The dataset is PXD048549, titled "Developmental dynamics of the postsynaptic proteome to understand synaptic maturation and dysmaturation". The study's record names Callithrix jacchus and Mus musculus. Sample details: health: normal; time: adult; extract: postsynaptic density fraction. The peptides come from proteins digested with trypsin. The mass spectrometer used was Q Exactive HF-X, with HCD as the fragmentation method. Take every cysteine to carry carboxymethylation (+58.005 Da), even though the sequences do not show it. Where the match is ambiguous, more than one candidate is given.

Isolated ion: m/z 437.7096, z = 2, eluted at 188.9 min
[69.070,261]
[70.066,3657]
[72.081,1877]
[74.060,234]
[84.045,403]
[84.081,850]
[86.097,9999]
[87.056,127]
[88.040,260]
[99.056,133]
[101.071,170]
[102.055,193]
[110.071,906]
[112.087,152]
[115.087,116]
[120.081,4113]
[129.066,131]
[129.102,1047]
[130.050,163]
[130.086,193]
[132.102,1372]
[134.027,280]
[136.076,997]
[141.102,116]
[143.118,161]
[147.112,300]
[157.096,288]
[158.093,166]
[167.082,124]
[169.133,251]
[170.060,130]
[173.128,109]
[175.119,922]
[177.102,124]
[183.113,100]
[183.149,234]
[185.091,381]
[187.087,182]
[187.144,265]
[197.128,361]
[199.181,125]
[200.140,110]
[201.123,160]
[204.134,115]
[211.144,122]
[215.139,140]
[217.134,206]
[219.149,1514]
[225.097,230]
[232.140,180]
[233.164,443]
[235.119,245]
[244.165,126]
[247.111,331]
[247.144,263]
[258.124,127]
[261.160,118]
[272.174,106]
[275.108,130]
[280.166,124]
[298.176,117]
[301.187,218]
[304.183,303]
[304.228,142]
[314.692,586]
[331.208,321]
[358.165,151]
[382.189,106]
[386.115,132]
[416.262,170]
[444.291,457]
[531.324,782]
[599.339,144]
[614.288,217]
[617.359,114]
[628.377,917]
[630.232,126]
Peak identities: y1 132.10, b3 382.19, b5 630.23, a2 217.13, internal HS 225.10, internal PH 235.12, internal CL-28 247.11, internal CL 275.11, internal HSC 386.12, imm(P) 70.07, imm(L/I) 86.10, imm(H) 110.07, imm(F) 120.08
ID: FPHSCLL
Reliability: 30%